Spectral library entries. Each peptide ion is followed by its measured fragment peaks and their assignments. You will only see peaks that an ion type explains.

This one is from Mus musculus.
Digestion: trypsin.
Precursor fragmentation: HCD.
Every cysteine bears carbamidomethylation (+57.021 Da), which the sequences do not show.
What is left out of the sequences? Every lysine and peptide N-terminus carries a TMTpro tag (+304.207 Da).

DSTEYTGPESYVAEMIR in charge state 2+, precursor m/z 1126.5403
136.0755[9] imm Y
155.0813[2] int(GP)
158.0921[4] y1-NH3
175.1189[29] y1
201.0868[2] int(AE)
227.1022[5] int(PE)
271.1762[5] y2-NH3
284.1234[3] int(GPE)
288.2024[3] y2
296.1238[4] int(PES-H2O)
300.1551[3] int(VAE)
305.2144[5] tag ion
314.1346[2] int(PES)
385.1716[2] int(TGPE)
402.2162[5] y3-NH3
419.2428[23] y3
420.2411[44] b1
507.2736[13] b2
531.2598[2] y4-NH3
548.2860[4] y4
580.3242[3] a3
590.3094[2] b3-H2O
608.3200[11] b3
619.3238[12] y5
709.3709[8] a4
718.3914[7] y6
719.3522[3] b4-H2O
737.3627[49] b4
872.4302[10] a5
881.4515[8] y7
900.4269[37] b5
968.4864[34] y8
973.4822[2] a6
983.4644[9] b6-H2O
1001.4745[30] b6
1040.4857[4] b7-H2O
1058.4958[24] b7
1117.5325[37] precursor-H2O++
1194.5808[25] y10
1234.5734[2] y11-NH3
1251.6038[55] y11
1256.5959[2] a9
1284.5951[12] b9
1334.6370[3] y12-H2O
1335.6283[3] y12-NH3
1352.6526[47] y12
1371.6326[7] b10
1497.7019[2] y13-H2O
1515.7168[48] y13
1534.6865[8] b11
1626.7502[4] y14-H2O
1633.7603[10] b12
1644.7565[19] y14
1704.7975[5] b13
1745.8031[17] y15
1814.8256[5] y16-H2O
1832.8363[100] y16
1964.8785[5] b15
Assignment confidence: very strong

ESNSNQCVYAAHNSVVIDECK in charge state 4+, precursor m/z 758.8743
136.0755[15] imm Y
184.0714[4] int(SN-H2O)
201.1232[4] int(ID-CO)
202.0823[5] int(SN)
217.0818[13] int(DE-CO)
229.1183[15] int(ID)
245.0766[13] int(DE)
305.2145[10] tag ion
306.1792[24] y2++
358.1605[4] int(IDE)
361.6964[5] y3-H2O++
434.2560[11] b1
451.3203[100] y1
611.3505[87] y2
635.3331[17] b3
722.3665[13] b4
740.3929[44] y3
819.3854[8] b5-NH3
833.3857[10] b12++
836.4075[19] b5
855.4207[64] y4
890.4061[17] b13++
905.4585[4] y13++
924.9169[18] b14-H2O++
933.9207[41] b14++
950.4907[6] y5-H2O
964.4635[12] b6
968.5066[15] y5
974.4500[28] b15-H2O++
974.9504[39] b15-NH3++
983.4550[44] b15++
1024.4792[4] b16-NH3++
1032.9893[46] b16++
1067.5730[4] y6
1090.0328[9] y16-H2O++
1124.4958[8] b7
1147.0438[10] b18++
1223.5671[16] b8
1386.6230[9] b9
1457.6716[9] b10
1528.7051[16] b11
Assignment confidence: very strong

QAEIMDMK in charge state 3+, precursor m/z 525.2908
201.0869[4] int(AE)
217.1355[3] int(IM-CO)
219.0798[9] int(MD-CO)
245.1299[2] int(IM)
247.0747[12] int(MD)
291.6839[3] y2++
305.2145[4] tag ion
360.1587[5] int(IMD)
405.2780[1] a1
433.2731[16] b1
451.3198[66] y1
476.3160[1] a2
487.2837[2] b2-NH3
504.3102[20] b2
582.3604[38] y2
605.3575[6] a3
633.3518[100] b3
679.3769[5] y3-H2O
697.3871[55] y3
718.4418[6] a4
728.4263[2] b4-H2O
746.4363[60] b4
810.4171[3] y4-H2O
828.4275[20] y4
877.4772[5] b5
941.5111[2] y5
992.5037[18] b6
Assignment confidence: very strong

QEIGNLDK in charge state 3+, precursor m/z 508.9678
172.0716[10] int(GN)
200.1393[8] int(NL-CO)
201.1232[2] int(LD-CO)
228.1342[3] int(NL)
229.1182[3] int(LD)
283.6771[1] y2++
285.1557[5] int(IGN)
305.2143[9] tag ion
340.2191[2] y3++
405.2781[2] a1
433.2730[25] b1
451.3198[69] y1
534.3207[8] a2
545.2877[2] b2-NH3
548.3370[4] y2-H2O
562.3151[99] b2
566.3465[100] y2
647.4044[6] a3
657.3890[4] b3-H2O
675.3995[30] b3
679.4305[17] y3
714.4103[2] b4-H2O
732.4208[29] b4
776.4472[3] y4-NH3
793.4731[4] y4
818.4689[6] a5
828.4544[1] b5-H2O
829.4373[4] b5-NH3
833.4683[14] y5-NH3
846.4636[57] b5
850.4948[9] y5
Assignment confidence: very strong

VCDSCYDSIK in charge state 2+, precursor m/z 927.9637
136.0756[3] imm Y
305.2143[28] tag ion
376.2876[23] a1
404.2827[57] b1
451.3198[90] y1
536.3182[2] a2
564.3132[11] b2
564.4043[15] y2
633.4272[3] y3-H2O
651.4357[94] y3
679.3401[69] b3
766.3720[14] b4
766.4620[22] y4
908.3912[3] b5-H2O
918.9586[18] precursor-H2O++
1061.4702[4] a6
1089.4640[19] b6
1089.5579[11] y6
1176.5886[52] y7
1204.4922[100] b7
1263.5325[6] a8
1273.5106[11] b8-H2O
1291.5186[34] b8
1291.6205[5] y8
1376.6171[10] a9
1386.5972[18] b9-H2O
1404.6116[34] b9
1451.6488[41] y9
Assignment confidence: very strong